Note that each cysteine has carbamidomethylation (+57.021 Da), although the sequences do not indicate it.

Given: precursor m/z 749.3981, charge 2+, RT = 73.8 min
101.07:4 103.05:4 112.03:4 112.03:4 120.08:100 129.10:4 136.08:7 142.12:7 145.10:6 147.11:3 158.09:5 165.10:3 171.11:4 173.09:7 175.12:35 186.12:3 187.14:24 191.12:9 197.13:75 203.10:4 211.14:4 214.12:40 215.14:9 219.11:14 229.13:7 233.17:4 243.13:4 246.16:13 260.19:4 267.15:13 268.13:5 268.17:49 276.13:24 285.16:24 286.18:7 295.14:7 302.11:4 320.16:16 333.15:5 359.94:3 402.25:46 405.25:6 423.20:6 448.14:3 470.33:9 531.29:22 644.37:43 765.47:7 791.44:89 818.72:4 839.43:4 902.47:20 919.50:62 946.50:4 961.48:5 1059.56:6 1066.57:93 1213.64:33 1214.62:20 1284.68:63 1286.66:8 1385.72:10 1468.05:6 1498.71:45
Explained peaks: y(1) +R (175.12); y(2) +A (246.16); y(4) +GV (402.25); y(5) +E (531.29); y(6) +L (644.37); y(7) +F (791.44); y(8) +Q (919.50); y(9) +F (1066.57); y(10) +F (1213.64); y(11) +A (1284.68); b(2) +VN (214.12); b(3) +A (285.16); y(1)-NH3 (158.09); y(2)-NH3 (229.13); y(8)-NH3 (902.47); b(3)-NH3 (268.13); a(2) (186.12); internal VA (171.11); internal AF-CO (191.12); internal LE-CO (215.14); internal AF (219.11); internal LE (243.13); internal FF-CO (267.15); internal FQ (276.13); internal FF (295.14); internal FFQ (423.20); imm. Q (101.07); imm. F (120.08)
Ranked matches: {"VNAFFQFLEGVAR": "99%"}
Modifications: none
Mass error: +2.7 ppm
Share of listed intensity explained: 67%
Bond coverage: 10 of 12
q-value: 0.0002
Protein match: Methyl-accepting chemotaxis protein (TPE_0801, S5ZL48)
Protein positions: 61-73

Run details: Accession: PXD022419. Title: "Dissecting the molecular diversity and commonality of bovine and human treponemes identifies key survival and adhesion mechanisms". The sample: organism: Treponema pedis; material: cell pellet. Cleavage enzyme: trypsin. The instrument in this experiment was Q Exactive.